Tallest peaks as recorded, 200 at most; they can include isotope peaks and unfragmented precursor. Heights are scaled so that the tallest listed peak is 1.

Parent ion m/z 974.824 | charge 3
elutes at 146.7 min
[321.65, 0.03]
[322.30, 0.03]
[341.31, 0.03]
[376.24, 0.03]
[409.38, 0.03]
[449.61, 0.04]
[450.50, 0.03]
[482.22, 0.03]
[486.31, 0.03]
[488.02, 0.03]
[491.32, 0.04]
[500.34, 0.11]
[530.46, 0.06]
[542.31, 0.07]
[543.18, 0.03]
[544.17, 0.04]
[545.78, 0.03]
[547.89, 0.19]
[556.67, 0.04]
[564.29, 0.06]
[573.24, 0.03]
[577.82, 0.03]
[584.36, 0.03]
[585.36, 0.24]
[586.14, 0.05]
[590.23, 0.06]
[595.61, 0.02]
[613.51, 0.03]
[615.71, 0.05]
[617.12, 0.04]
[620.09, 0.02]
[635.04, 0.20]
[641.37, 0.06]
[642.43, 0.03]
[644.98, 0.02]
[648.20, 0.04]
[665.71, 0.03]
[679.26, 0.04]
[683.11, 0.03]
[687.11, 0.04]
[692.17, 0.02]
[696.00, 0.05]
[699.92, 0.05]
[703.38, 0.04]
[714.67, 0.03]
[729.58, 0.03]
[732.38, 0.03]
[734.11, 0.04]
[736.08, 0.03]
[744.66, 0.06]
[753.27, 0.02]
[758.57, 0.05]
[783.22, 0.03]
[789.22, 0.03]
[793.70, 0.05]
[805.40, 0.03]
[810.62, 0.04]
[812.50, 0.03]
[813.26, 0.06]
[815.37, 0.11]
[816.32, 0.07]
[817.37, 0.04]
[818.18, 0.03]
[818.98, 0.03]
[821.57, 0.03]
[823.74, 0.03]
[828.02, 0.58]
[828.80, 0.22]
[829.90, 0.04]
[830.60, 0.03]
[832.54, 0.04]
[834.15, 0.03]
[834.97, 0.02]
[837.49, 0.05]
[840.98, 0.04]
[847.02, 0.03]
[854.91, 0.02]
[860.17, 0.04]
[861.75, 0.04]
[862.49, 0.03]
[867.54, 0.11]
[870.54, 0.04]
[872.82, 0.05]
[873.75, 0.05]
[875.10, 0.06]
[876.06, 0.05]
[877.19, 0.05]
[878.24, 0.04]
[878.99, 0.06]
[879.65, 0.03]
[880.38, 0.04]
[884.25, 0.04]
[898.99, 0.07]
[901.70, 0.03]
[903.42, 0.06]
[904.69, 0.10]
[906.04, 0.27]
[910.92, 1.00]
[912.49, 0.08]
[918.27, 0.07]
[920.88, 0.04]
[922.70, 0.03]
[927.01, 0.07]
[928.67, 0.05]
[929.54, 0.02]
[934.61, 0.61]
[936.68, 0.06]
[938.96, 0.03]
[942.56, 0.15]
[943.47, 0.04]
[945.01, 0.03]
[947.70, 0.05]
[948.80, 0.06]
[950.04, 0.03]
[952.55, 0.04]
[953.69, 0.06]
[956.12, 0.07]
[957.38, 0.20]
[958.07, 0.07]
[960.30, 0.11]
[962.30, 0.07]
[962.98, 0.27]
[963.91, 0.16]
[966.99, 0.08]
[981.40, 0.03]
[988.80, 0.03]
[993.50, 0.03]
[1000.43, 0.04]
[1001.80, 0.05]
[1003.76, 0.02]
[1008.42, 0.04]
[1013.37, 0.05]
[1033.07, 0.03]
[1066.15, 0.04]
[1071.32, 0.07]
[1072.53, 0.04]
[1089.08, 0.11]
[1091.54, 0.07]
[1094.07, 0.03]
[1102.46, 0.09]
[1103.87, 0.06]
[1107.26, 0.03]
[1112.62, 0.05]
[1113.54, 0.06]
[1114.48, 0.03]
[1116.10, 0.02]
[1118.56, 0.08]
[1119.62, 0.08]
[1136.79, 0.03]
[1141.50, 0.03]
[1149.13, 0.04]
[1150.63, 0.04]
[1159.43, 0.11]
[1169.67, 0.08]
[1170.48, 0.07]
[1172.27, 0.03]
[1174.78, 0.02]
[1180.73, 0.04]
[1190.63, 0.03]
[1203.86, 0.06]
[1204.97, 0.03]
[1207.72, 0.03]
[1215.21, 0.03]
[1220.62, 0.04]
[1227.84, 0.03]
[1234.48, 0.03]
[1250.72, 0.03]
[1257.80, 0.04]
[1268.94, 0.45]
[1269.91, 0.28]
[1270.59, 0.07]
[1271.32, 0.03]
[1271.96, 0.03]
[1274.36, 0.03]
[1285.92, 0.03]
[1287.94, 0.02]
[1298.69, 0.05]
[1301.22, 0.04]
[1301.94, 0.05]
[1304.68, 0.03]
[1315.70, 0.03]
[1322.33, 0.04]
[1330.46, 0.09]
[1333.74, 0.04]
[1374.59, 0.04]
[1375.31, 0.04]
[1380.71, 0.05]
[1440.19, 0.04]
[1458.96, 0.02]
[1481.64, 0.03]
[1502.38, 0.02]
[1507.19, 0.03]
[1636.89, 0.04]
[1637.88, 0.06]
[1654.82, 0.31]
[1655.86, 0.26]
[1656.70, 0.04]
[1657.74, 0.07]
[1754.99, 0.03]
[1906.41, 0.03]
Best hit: (+229.16)-LGAAVQETLGVPC(+57.02)VC(+57.02)DETTQELFR
Probability: 0.90
Calculated monoisotopic mass: 2921.4466 Da
Matched intensity: 23%
Backbone bonds with an ion: 7 of 23
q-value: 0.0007
Assigned peaks:
500.34	b8^2+
542.31	b4
543.18	b4 isotope
564.29	y4
585.36	b10^2+
635.04	b11^2+
641.37	b5
642.43	b5 isotope
828.02	y13^2+
906.04	y15^2+
1112.62	b9
1169.67	b10
1170.48	b10 isotope
1268.94	b11
1269.91	b11 isotope
1654.82	y13
1655.86	y13 isotope

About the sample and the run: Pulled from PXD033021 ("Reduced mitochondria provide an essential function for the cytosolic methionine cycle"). Source organism: Paratrimastix pyriformis. Sample details: material: cells; tmt channels: differential centrifugation subcellular fractions (LOPIT). Digested with trypsin. Which instrument and fragmentation? Orbitrap Fusion and CID. The fragment scans are low resolution (about ±0.5 m/z).